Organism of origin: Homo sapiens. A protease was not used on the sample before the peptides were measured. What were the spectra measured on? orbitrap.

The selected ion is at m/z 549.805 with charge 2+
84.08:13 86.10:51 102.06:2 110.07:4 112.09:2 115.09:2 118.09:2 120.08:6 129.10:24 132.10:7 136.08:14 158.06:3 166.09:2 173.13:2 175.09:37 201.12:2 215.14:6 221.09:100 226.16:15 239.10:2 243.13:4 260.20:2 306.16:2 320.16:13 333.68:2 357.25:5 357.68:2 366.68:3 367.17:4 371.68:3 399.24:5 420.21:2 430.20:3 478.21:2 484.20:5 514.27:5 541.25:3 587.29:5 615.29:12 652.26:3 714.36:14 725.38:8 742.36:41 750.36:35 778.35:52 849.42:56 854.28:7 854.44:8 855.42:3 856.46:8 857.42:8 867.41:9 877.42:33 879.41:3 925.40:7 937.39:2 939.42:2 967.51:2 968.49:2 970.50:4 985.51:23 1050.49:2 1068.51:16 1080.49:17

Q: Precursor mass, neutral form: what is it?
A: In daltons, 1097.595, from (m/z − 1.00728) × 2.

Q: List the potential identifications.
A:
1. IEDRPMPKL [probable]

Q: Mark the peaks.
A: 86.10 [imm. L/I], 742.36 [b6], 985.51 [y8], 714.36 [a6], 84.08 [imm. K-NH3], 856.46 [y7], 132.10 [y1], 215.14 [a2], 514.27 [b4], 357.25 [y3], 243.13 [b2], 371.68 [b6++], 420.21 [b7++], 112.09 [imm. R-NH3], 260.20 [y2], 968.49 [y8-NH3], 102.06 [imm. E], 306.16 [b5++], 967.51 [b8]

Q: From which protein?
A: Mitotic checkpoint serine/threonine-protein kinase BUB1 beta (BUB1B, O60566), residues 745 to 753.

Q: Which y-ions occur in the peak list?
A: y1, y2, y3, y7 and y8.

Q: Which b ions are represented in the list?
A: b2, b4, b5, b6, b7 and b8.

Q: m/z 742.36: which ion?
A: The ion b6 gives the peak at m/z 742.36; it corresponds to the first 6 residues (IEDRPM), charge 1+.